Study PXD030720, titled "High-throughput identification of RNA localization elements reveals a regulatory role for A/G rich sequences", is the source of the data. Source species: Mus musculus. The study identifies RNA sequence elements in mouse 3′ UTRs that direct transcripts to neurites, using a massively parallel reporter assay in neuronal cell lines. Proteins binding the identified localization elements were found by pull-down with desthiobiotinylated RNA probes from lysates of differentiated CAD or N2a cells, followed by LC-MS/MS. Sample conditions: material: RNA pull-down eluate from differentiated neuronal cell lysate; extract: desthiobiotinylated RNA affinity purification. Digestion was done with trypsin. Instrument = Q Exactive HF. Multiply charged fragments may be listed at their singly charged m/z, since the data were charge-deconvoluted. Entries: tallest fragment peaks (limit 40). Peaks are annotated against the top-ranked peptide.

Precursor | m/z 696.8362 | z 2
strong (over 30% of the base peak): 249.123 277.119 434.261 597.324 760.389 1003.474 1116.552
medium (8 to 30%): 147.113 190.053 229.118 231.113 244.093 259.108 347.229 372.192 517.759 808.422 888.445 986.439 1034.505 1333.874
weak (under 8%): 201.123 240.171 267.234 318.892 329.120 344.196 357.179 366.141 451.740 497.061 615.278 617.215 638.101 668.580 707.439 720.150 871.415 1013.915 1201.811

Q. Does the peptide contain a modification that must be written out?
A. No, none to report.

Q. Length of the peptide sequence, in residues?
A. Number of residues: 11.

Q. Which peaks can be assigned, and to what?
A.
147.113  y1 +K
347.229  y3 +SI
434.261  y4 +S
597.324  y5 +Y
760.389  y6 +Y
888.445  y7 +Q
1003.474  y8 +D
1116.552  y9 +L
277.119  b2 +EF
871.415  y7-17
986.439  y8-17
259.108  b2-18
372.192  b3-18
615.278  b5-18
249.123  a2
201.123  SI internal
229.118  LD internal
244.093  DQ internal
357.179  LDQ internal

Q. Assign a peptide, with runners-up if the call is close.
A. EFLDQYYSSIK
P(correct): 99%